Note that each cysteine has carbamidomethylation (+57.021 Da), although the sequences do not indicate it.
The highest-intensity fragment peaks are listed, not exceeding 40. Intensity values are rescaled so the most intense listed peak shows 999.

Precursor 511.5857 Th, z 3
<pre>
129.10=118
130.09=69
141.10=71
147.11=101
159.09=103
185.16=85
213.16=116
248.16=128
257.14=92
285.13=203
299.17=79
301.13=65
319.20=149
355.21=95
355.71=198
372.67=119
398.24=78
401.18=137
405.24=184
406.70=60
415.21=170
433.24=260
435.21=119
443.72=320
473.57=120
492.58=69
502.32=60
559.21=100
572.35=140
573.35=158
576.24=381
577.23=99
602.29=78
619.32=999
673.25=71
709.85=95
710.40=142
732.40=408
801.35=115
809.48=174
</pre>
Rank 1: HFCNK[GG]LWNATK (prob. 99%)
Elemental formula: C68H101N21O18S | Theoretical neutral mass: 1531.7354 Da | Intensity explained: 49% | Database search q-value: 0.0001
Marked peaks: 147.11 (y1), 248.16 (y2), 319.20 (y3), 433.24 (y4), 619.32 (y5), 732.40 (y6), 285.13 (b2), 559.21 (b4), 801.35 (b5), 401.18 (b5(2+)), 129.10 (y1-18), 130.09 (y1-17), 602.29 (y5-17), 257.14 (a2), 301.13 (internal-WN), 159.09 (imm(W))

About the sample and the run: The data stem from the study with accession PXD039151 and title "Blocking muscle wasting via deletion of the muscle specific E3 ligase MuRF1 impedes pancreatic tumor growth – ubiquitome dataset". Sample species: Mus musculus. Conditions of this sample: material: tibialis anterior muscle (pooled); extract: diGly (K-ε-GG) ubiquitin remnant peptide enrichment. Digested with trypsin. Fragmentation was carried out by HCD, with Orbitrap Fusion Lumos as the instrument.